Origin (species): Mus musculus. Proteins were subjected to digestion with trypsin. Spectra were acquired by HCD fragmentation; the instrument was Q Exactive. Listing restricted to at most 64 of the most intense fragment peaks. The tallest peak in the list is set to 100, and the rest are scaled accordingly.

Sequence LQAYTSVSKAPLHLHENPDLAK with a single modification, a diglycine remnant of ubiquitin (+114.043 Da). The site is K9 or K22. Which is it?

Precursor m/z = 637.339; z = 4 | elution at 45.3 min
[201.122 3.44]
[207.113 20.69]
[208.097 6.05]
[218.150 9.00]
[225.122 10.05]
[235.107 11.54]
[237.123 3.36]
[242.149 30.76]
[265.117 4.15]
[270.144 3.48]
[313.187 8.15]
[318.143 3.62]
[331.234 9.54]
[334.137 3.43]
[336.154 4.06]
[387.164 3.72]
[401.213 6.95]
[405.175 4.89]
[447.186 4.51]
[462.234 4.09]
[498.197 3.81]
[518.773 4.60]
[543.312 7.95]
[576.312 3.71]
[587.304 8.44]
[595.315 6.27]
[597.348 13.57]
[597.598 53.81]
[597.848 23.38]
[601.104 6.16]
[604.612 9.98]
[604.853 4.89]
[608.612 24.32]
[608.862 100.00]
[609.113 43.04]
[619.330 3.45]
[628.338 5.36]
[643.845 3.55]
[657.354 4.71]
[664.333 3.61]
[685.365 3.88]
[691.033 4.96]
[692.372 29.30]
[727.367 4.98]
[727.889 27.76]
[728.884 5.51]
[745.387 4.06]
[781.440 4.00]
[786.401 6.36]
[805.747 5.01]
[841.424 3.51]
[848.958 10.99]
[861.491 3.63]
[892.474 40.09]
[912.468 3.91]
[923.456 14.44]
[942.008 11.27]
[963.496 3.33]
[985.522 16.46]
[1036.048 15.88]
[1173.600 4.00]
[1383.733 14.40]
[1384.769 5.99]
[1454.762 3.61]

y12(2+) at 692.372, y13(2+) at 727.889 and y8 at 923.456 will fit K9 but will not fit K22. LQAYTSVSK[+114.0429]APLHLHENPDLAK, with K9 as the site.

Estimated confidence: 99%
Fragment ions: y2-NH3 (201.122), internal AY-CO (207.113), y2 (218.150), b2-NH3 (225.122), internal AY (235.107), internal YT-CO (237.123), b2 (242.149), internal YT (265.117), b3 (313.187), internal AYT-H2O (318.143), y3 (331.234), internal AYT (336.154), internal SK[+114.0429]A (401.213), y8(2+) (462.234), y9(2+) (518.773), y5 (543.312), y10(2+) (587.304), y15(3+) (595.315), y16(3+) (628.338), y11(2+) (643.845), y6 (657.354), b6 (664.333), y18(3+) (691.033), y12(2+) (692.372), y13(2+) (727.889), y19(3+) (745.387), y7 (786.401), y14(2+) (848.958), y15(2+) (892.474), y8 (923.456), y16(2+) (942.008), y17(2+) (985.522), y18(2+) (1036.048), y10 (1173.600), y12 (1383.733), y13 (1454.762)